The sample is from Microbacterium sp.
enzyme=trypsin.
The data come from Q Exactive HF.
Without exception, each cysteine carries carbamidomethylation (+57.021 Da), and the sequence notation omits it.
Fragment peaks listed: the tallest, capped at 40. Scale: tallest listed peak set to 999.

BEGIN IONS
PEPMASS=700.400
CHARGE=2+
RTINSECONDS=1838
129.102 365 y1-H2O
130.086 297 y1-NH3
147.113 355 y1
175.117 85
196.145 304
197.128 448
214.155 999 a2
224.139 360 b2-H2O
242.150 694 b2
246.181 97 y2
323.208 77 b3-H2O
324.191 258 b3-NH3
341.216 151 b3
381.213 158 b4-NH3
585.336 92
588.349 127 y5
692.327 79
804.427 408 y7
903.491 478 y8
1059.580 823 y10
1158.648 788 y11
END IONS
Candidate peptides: {"QLVGVVTDRDAVK": "firm, 99%"}
Mods: none
Monoisotopic mass: 1398.7831 Da
Matched intensity: 86%
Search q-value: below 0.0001